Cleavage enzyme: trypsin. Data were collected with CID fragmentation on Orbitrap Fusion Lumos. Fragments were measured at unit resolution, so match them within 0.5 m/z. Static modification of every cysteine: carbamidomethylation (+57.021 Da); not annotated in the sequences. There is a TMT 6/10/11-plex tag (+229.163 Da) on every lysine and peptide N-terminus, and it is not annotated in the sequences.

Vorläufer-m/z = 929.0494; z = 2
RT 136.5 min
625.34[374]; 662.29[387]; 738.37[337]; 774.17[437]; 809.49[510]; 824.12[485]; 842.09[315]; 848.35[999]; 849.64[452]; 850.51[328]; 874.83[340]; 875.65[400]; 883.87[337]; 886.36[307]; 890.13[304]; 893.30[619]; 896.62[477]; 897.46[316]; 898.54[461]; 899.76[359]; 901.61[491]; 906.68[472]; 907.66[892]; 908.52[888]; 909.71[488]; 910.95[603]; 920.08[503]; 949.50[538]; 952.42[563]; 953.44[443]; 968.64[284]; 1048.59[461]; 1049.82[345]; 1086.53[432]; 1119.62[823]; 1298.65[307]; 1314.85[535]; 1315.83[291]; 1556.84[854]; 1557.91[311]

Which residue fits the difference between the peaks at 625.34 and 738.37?
Subtraction gives 113.03, which matches the residue mass of leucine or isoleucine (L/I) (113.08).

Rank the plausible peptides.
APLNIAVTGETGAGK
Match confidence: 99%
Next best: none

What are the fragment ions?
662.29 [y5] | 848.35 [y7] | 949.50 [y8] | 1048.59 [y9] | 1119.62 [y10] | 1556.84 [y14] | 625.34 [b4] | 738.37 [b5] | 809.49 [b6] | 920.08 [precursor-H2O++] | 1557.91 [y14 iso1]